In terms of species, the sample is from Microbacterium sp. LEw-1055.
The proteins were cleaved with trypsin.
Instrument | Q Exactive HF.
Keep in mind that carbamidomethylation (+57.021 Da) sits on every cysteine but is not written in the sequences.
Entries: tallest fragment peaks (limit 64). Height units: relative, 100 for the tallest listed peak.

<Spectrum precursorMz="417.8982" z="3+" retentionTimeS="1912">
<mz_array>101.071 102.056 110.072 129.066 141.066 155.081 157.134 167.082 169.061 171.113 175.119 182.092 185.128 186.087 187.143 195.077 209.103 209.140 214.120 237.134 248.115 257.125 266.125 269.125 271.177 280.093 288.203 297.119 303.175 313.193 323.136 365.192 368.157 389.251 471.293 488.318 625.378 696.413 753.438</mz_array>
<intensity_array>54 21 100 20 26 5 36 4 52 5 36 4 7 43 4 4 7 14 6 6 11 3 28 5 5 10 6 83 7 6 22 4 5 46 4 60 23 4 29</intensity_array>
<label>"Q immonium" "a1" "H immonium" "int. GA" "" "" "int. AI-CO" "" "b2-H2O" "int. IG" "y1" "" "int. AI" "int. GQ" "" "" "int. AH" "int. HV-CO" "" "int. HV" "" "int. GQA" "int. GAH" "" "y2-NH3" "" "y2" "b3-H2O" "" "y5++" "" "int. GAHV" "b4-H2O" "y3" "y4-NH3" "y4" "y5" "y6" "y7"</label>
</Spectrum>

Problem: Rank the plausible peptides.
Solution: EGQAIGAHVTLR
Reliability: firm

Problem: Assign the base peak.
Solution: The signal at m/z 110.072 is annotated H immonium: the immonium ion of histidine.

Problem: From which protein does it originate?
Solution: Large ribosomal subunit protein uL5 (rplE, A0A147EWI7, Microbacterium testaceum), residues 93 to 104; it is shared, with other genes numbering 1.